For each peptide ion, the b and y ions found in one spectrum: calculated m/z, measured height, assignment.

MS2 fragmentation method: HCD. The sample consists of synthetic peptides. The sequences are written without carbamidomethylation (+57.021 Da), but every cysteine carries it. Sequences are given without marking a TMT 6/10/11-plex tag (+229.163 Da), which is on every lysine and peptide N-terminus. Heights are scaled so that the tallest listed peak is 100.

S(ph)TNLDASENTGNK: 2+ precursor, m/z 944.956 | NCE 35
m=376.276 i=72 y1; m=397.169 i=38 b1; m=490.319 i=30 y2;
m=498.216 i=4 b2; m=547.340 i=65 y3; m=612.259 i=16 b3;
m=648.388 i=49 y4; m=725.343 i=15 b4; m=762.431 i=56 y5;
m=840.370 i=38 b5; m=891.473 i=25 y6; m=911.407 i=10 b6;
m=978.505 i=44 y7; m=1049.542 i=100 y8; m=1164.569 i=35 y9;
m=1241.525 i=3 b9; m=1277.653 i=15 y10; m=1391.696 i=10 y11;
m=1492.744 i=10 y12

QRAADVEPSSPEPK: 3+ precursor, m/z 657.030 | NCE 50
m=237.168 i=5 y2(2+); m=257.669 i=9 b2(2+); m=293.187 i=3 b3(2+);
m=328.706 i=4 b4(2+); m=358.229 i=12 b1; m=376.276 i=36 y1;
m=386.219 i=87 b5(2+); m=435.753 i=3 b6(2+); m=473.328 i=100 y2;
m=500.275 i=11 b7(2+); m=514.330 i=6 b2; m=548.801 i=4 b8(2+);
m=585.367 i=4 b3; m=602.371 i=4 y3; m=656.404 i=6 b4;
m=771.431 i=49 b5; m=786.456 i=2 y5; m=870.500 i=4 b6;
m=873.488 i=1 y6; m=970.541 i=1 y7; m=999.542 i=8 b7

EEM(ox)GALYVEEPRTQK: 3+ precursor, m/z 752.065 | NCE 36
m=359.213 i=12 b1; m=376.276 i=7 y1; m=429.772 i=100 y5(2+);
m=488.255 i=14 b2; m=494.293 i=17 y6(2+); m=504.334 i=5 y2;
m=558.814 i=2 y7(2+); m=605.382 i=10 y3; m=608.348 i=3 y8(2+);
m=689.880 i=5 y9(2+); m=692.312 i=2 b4; m=746.422 i=7 y10(2+);
m=763.349 i=7 b5; m=781.941 i=3 y11(2+); m=810.451 i=12 y12(2+);
m=858.536 i=8 y5; m=876.433 i=10 b6; m=948.490 i=2 y14(2+);
m=987.578 i=2 y6; m=1039.497 i=5 b7; m=1116.621 i=5 y7;
m=1138.565 i=2 b8; m=1215.689 i=3 y8; m=1267.608 i=3 b9;
m=1378.753 i=5 y9; m=1396.650 i=3 b10; m=1491.837 i=2 y10